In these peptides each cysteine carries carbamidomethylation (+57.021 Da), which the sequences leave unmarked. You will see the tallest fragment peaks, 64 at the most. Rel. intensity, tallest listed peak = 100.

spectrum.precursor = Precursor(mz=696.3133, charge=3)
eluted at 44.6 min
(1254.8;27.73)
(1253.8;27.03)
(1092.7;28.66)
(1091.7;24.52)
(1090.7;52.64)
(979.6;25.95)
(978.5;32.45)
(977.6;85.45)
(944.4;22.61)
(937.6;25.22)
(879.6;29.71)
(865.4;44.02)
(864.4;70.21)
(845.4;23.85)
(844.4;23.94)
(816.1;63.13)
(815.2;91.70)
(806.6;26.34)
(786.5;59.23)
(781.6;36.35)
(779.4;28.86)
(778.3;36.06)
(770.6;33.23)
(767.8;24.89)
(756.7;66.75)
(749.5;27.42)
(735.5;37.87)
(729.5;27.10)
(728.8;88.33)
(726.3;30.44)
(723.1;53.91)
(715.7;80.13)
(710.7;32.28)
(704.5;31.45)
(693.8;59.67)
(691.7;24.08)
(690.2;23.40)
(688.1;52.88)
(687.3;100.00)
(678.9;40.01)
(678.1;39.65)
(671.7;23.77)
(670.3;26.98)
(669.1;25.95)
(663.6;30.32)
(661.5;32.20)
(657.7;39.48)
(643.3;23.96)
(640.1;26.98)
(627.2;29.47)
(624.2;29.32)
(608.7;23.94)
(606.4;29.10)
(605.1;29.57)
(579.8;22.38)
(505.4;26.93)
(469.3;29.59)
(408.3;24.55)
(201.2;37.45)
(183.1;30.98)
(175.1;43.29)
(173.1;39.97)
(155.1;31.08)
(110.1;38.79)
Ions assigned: y1 +R 175.1 | y4 +SKD 505.4 | y5 +T 606.4 | y6 +E 735.5 | y7 +E 864.4 | y8 +L 977.6 | y9 +L 1090.7 | y10 +Y 1253.8 | y11++ +T 678.1 | y13++ +GC 786.5 | y14++ +G 815.2 | y15++ +E 879.6 | b2 +EA 201.2 | y11-H2O++ 669.1 | a2 173.1 | y7 iso1 865.4 | y8 iso1 978.5 | y9 iso1 1091.7
Proposed sequence: EAEEGGCTYLLEETSKDR, probability 99%
Mods: only the fixed ones
Backbone bonds with an ion: 13 of 17
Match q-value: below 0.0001
Taxon: Toxoplasma gondii

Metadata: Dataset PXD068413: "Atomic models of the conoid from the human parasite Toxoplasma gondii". The sample was sourced from Toxoplasma gondii. The proteins had been digested by trypsin. Spectra were acquired on Orbitrap Eclipse. Fragment masses are of low resolution, good to about 0.5 m/z.